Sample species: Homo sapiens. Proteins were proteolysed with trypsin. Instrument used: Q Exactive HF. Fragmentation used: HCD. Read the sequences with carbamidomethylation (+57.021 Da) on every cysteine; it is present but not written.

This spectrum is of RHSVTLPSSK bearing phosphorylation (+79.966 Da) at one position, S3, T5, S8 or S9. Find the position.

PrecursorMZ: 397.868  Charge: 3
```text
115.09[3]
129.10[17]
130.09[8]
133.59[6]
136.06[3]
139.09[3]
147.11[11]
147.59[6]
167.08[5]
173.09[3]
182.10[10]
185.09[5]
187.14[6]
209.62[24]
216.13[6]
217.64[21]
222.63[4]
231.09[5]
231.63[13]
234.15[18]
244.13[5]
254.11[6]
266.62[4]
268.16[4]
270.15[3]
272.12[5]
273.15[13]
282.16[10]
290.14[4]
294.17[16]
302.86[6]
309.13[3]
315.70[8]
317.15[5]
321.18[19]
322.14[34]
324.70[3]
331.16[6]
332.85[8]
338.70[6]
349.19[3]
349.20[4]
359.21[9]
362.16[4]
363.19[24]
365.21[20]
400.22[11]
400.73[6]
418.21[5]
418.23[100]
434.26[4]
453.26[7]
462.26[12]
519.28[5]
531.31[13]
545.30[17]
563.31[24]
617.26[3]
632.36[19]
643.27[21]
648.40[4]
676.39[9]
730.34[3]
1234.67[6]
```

Site assignment: S3 (RHS(ph)VTLPSSK). Compatible with b3^2+ at 231.09 and y6 at 632.36: S3. Not compatible: T5. Judged by y4^2+ at 209.62, y3 at 321.18 and y4 at 418.23, the fit is to S3 and not to S8. The ions y4^2+ at 209.62, y3 at 321.18 and y4 at 418.23 fit S3 and not S9.

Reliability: confident
Ions assigned: {"y1-H2O": 129.10, "y1-NH3": 130.09, "y1": 147.11, "b2^2+": 147.59, "PS-H2O internal": 167.08, "b3-H3PO4^2+": 182.10, "PS internal": 185.09, "y4^2+": 209.62, "y2-H2O": 216.13, "b3^2+": 231.09, "b4-H3PO4^2+": 231.63, "y2": 234.15, "PSS-H2O internal": 254.11, "PSS internal": 272.12, "b5-H3PO4^2+": 282.16, "b2": 294.17, "y3": 321.18, "b5-H2O^2+": 322.14, "b6-H3PO4^2+": 338.70, "b3-H3PO4": 363.19, "precursor-H3PO4^3+": 365.21, "y4-H2O": 400.22, "y8-H3PO4^2+": 400.73, "y4": 418.23, "b4-H3PO4": 462.26, "y5": 531.31, "b5-H3PO4": 563.31, "y6": 632.36, "b5-H2O": 643.27, "b6-H3PO4": 676.39}